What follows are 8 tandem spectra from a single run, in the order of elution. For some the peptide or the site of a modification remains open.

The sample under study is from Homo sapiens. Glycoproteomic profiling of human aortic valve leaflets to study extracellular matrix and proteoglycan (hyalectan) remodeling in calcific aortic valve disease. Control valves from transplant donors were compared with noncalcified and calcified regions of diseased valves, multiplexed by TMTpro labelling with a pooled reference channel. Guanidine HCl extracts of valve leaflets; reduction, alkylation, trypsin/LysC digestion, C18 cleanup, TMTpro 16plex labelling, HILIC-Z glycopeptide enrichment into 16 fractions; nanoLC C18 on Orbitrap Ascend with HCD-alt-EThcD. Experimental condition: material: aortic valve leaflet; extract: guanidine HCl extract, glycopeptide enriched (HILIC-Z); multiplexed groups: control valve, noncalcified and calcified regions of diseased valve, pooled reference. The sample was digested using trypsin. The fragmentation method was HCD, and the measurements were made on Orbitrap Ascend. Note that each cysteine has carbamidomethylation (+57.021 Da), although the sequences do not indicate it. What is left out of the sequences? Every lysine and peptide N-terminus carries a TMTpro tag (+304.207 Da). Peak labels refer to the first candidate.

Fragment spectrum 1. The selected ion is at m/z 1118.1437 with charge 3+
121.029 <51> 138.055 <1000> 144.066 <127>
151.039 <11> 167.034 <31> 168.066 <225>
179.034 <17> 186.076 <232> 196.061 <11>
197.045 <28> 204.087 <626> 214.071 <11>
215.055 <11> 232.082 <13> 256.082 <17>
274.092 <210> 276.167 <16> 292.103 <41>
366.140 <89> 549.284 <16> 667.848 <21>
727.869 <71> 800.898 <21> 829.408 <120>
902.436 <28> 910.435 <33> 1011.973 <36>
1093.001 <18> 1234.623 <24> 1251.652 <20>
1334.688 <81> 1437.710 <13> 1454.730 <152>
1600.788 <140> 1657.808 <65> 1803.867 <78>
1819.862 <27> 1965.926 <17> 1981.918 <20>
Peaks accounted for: {"138.055": "HexNAc fragment oxonium", "144.066": "HexNAc fragment oxonium", "168.066": "HexNAc-2H2O oxonium", "186.076": "HexNAc-H2O oxonium", "204.087": "HexNAc oxonium", "274.092": "NeuAc-H2O oxonium", "276.167": "y2", "292.103": "NeuAc oxonium", "366.140": "HexHexNAc oxonium", "549.284": "b2", "727.869": "Y1²⁺", "800.898": "Y1+Fuc²⁺", "829.408": "Y2²⁺", "902.436": "Y2+Fuc²⁺", "910.435": "Y3²⁺", "1251.652": "Y0", "1454.730": "Y1", "1600.788": "Y1+Fuc", "1657.808": "Y2", "1803.867": "Y2+Fuc", "1819.862": "Y3", "1981.918": "Y4"}
Top hit: EDALN[Glycan:HexNAc5Hex4Fuc1NeuAc1]ETR
Match confidence: 90%
Formula: C126[13C]7H219N19[15N]2O77
Theoretical neutral mass: 3351.4042 Da
Share of listed intensity explained: 89%
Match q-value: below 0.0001

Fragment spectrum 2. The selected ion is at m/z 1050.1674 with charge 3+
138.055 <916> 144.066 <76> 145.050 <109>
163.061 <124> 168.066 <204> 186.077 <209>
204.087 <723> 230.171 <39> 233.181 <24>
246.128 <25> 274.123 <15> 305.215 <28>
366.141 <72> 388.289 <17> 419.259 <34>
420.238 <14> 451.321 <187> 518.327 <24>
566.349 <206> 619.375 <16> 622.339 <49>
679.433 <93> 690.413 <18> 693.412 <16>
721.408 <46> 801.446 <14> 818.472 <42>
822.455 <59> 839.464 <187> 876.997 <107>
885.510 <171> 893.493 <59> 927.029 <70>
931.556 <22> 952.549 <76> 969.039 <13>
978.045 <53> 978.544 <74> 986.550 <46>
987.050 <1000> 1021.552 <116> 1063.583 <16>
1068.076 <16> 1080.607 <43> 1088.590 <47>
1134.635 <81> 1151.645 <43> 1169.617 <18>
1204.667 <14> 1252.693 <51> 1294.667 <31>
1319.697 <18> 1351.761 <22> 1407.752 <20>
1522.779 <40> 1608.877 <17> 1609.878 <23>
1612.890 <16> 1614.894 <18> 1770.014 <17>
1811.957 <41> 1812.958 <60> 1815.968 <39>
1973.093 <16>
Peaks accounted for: {"138.055": "HexNAc fragment oxonium", "144.066": "HexNAc fragment oxonium", "168.066": "HexNAc-2H2O oxonium", "186.077": "HexNAc-H2O oxonium", "204.087": "HexNAc oxonium", "246.128": "internal-IC-CO", "274.123": "internal-IC", "305.215": "tag ion", "366.141": "HexHexNAc oxonium", "419.259": "b1", "420.238": "y4²⁺", "451.321": "y1", "518.327": "b2", "566.349": "y2", "619.375": "b3", "679.433": "y3", "690.413": "b4", "801.446": "b5-NH3", "818.472": "b5", "839.464": "y4", "885.510": "Y0²⁺", "931.556": "b6", "952.549": "y5", "987.050": "Y1²⁺", "1063.583": "y6-NH3", "1080.607": "y6", "1088.590": "Y2²⁺", "1151.645": "y7", "1169.617": "Y3²⁺", "1204.667": "b8", "1252.693": "y8", "1319.697": "b9", "1351.761": "y9", "1770.014": "Y0", "1973.093": "Y1"}
Top hit: N[Glycan:HexNAc2Hex6]VTAQICIDK
Match confidence: 90%
Formula: C116[13C]14H220N18[15N]4O63S
Theoretical neutral mass: 3147.4759 Da
Share of listed intensity explained: 77%
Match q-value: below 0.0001

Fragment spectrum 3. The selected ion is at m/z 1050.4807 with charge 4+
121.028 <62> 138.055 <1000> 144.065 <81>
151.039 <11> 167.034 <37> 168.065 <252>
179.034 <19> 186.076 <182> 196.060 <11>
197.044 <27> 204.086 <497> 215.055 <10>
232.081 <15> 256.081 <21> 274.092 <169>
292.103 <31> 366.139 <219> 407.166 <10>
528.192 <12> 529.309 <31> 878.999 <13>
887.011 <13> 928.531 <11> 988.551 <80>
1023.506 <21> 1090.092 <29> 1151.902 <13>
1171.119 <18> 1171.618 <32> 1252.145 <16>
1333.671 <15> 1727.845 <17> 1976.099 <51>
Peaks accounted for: -
Top hit: not identified

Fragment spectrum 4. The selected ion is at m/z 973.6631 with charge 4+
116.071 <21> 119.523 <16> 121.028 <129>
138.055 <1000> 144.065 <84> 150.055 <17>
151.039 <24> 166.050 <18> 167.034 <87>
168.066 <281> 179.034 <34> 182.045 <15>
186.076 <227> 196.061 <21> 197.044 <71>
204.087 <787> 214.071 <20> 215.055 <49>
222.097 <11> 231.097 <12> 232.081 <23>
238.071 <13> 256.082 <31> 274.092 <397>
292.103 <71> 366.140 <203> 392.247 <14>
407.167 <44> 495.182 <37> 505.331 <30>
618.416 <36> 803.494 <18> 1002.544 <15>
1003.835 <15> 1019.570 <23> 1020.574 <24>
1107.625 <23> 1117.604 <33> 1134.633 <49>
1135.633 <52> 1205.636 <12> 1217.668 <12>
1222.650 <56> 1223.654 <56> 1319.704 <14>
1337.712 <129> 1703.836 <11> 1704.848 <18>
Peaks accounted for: {"116.071": "y1", "138.055": "HexNAc fragment oxonium", "144.065": "HexNAc fragment oxonium", "168.066": "HexNAc-2H2O oxonium", "186.076": "HexNAc-H2O oxonium", "204.087": "HexNAc oxonium", "231.097": "y2", "274.092": "NeuAc-H2O oxonium", "292.103": "NeuAc oxonium", "366.140": "HexHexNAc oxonium", "392.247": "b1", "505.331": "b2", "618.416": "b3", "803.494": "b5", "1002.544": "b7-NH3", "1019.570": "b7", "1020.574": "b7 iso1", "1134.633": "Y0", "1135.633": "Y0 iso1", "1337.712": "Y1"}
Top hit: SIINATDP, glycosylated (about 2757 Da of glycan, composition uncertain)
Match confidence: 90%

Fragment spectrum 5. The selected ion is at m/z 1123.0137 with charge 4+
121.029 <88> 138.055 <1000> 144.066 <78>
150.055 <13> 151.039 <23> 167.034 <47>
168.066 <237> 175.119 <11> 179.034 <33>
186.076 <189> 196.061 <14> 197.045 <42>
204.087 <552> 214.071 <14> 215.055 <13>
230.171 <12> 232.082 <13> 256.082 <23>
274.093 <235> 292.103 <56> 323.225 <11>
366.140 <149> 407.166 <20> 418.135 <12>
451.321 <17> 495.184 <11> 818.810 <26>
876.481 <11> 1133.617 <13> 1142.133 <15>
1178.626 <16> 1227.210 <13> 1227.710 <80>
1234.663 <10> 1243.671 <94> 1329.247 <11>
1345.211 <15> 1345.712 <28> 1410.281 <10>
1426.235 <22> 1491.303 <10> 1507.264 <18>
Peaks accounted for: -
Top hit: no reliable match

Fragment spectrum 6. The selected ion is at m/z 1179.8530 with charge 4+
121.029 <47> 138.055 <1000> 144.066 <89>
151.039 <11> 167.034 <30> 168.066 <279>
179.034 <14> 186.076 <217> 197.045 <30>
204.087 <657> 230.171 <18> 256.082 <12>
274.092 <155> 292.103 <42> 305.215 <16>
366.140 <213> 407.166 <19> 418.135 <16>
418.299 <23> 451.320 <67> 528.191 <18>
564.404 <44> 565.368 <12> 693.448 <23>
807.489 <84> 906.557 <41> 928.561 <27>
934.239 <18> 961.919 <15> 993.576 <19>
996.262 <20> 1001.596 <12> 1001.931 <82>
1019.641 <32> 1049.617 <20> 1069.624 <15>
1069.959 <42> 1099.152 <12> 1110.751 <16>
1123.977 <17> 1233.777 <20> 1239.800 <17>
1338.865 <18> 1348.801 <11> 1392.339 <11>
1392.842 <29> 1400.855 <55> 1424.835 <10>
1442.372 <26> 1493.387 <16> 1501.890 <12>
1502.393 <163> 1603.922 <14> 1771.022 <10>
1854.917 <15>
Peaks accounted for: {"138.055": "HexNAc fragment oxonium", "144.066": "HexNAc fragment oxonium", "168.066": "HexNAc-2H2O oxonium", "186.076": "HexNAc-H2O oxonium", "204.087": "HexNAc oxonium", "274.092": "NeuAc-H2O oxonium", "292.103": "NeuAc oxonium", "305.215": "tag ion", "366.140": "HexHexNAc oxonium", "418.299": "b1", "451.320": "y1", "528.191": "Hex2HexNAc oxonium", "564.404": "y2", "565.368": "b2", "693.448": "y3", "807.489": "y4", "906.557": "y5", "934.239": "Y0³⁺", "1001.931": "Y1³⁺", "1019.641": "y6", "1069.624": "Y2³⁺", "1069.959": "Y2³⁺ iso1", "1110.751": "b4", "1233.777": "y8", "1239.800": "b5", "1338.865": "b6", "1348.801": "y9", "1400.855": "Y0²⁺", "1502.393": "Y1²⁺", "1603.922": "Y2²⁺"}
Top hit: IFLKEVN[Glycan:HexNAc4Hex5NeuAc1]DTLLVNELK picked at isotope +2
Match confidence: 90%
Formula: C184[13C]21H340N28[15N]6O88
Theoretical neutral mass: 4713.3702 Da
Share of listed intensity explained: 88%
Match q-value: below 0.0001

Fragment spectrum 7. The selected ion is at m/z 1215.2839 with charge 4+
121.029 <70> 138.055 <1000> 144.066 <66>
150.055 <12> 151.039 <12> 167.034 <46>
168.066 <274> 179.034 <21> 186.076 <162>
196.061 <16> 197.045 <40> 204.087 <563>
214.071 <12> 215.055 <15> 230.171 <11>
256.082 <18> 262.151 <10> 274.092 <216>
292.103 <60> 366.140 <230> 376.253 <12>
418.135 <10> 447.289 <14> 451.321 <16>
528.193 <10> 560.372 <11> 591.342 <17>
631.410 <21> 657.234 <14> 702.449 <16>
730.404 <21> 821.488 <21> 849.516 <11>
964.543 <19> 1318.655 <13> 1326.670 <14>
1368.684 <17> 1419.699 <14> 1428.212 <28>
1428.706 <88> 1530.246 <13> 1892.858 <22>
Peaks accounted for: -
Top hit: unidentified

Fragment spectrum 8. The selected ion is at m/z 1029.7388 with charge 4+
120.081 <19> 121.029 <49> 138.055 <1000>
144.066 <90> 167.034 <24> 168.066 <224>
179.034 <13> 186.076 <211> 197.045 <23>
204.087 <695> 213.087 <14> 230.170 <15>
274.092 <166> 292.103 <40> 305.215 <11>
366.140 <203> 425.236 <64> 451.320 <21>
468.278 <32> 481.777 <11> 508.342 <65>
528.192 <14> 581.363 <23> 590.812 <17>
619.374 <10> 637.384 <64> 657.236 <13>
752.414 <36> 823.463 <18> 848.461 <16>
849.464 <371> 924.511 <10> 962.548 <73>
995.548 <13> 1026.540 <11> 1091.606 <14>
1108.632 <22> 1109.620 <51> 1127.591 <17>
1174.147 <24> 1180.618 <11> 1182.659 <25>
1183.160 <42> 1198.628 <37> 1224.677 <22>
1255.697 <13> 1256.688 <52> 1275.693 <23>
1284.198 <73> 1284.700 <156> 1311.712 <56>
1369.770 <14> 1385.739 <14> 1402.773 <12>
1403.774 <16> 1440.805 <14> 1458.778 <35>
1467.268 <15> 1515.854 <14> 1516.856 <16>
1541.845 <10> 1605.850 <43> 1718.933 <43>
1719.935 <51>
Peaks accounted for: {"120.081": "immonium F", "138.055": "HexNAc fragment oxonium", "144.066": "HexNAc fragment oxonium", "168.066": "HexNAc-2H2O oxonium", "186.076": "HexNAc-H2O oxonium", "204.087": "HexNAc oxonium", "213.087": "internal-PD", "274.092": "NeuAc-H2O oxonium", "292.103": "NeuAc oxonium", "305.215": "tag ion", "366.140": "HexHexNAc oxonium", "425.236": "y5²⁺", "451.320": "y1", "468.278": "b1", "481.777": "y6²⁺", "508.342": "y2", "528.192": "Hex2HexNAc oxonium", "581.363": "b2", "619.374": "y3-H2O", "637.384": "y3", "657.236": "HexHexNAcNeuAc oxonium", "823.463": "b5", "849.464": "y5", "924.511": "b6", "962.548": "y6", "995.548": "b7", "1091.606": "b8-NH3", "1108.632": "b8", "1109.620": "y7", "1182.659": "Y0²⁺", "1183.160": "Y0²⁺ iso1", "1255.697": "b9", "1256.688": "y8", "1284.198": "Y1²⁺", "1284.700": "Y1²⁺ iso1", "1369.770": "y9", "1385.739": "b10-NH3", "1402.773": "b10", "1403.774": "b10 iso1", "1440.805": "y10", "1515.854": "b11", "1516.856": "b11 iso1", "1541.845": "y11"}
Top hit: YLGN[Glycan:HexNAc4Hex4NeuAc1]ATAIFFLPDEGK
Match confidence: 90%
Formula: C166[13C]14H281N25[15N]4O78
Theoretical neutral mass: 4114.9264 Da
Share of listed intensity explained: 87%
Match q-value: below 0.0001